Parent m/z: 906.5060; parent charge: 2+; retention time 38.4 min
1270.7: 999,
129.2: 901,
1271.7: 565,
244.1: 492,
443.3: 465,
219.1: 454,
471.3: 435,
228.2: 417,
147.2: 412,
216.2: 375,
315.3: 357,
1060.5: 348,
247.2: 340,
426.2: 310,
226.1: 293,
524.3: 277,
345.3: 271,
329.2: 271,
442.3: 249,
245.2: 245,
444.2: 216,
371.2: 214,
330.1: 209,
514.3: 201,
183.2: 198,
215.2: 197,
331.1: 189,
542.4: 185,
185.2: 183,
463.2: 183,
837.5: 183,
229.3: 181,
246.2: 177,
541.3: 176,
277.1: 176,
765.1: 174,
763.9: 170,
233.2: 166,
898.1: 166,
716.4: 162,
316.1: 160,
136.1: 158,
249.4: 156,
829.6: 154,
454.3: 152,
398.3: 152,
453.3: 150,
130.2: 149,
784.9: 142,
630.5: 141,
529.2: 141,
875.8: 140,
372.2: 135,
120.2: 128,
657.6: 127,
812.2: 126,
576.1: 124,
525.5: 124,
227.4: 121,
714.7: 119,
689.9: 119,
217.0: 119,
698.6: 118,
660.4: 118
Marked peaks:
m/z 147.2: y1+
m/z 244.1: y2+
m/z 345.3: y3+
m/z 716.4: y8+
m/z 829.6: y9+
m/z 1060.5: y11+
m/z 1270.7: y13+
m/z 228.2: b2+
m/z 329.2: b3+
m/z 443.3: b4+
m/z 542.4: b5+
m/z 129.2: y1-H2O+
m/z 226.1: y2-H2O+
m/z 398.3: y4-H2O+
m/z 426.2: b4-NH3+
m/z 524.3: b5-H2O+
m/z 514.3: a5+
m/z 525.5: b5-H2O+ iso1
m/z 1271.7: y13+ iso1
Possible identities: {"VKTNVPIC(cam)ALGGSVATPK": "near certain"}
PTMs: carbamidomethylation on C8 | Formula: C79H138N22O24S | Calculated monoisotopic mass: 1810.9975 Da | Matched intensity: 45% | Bonds covered: 10 of 17 | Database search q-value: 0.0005 | Residues whose order the peaks leave open: V1-K2, P6-I7, C8-A9, G11-A15

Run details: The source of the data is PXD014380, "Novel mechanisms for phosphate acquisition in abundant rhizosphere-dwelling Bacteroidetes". The biological source of the sample is Flavobacterium sp. 316. Sample conditions: strain: DSM2064 (UW101); treatment: phosphate replete; dose: 1.4 mM KH2PO4; medium: Minimal A medium with glucose. The protein sample was treated with trypsin for digestion. Data were collected on Orbitrap Fusion ETD. Fragment m/z values are accurate only to about 0.5.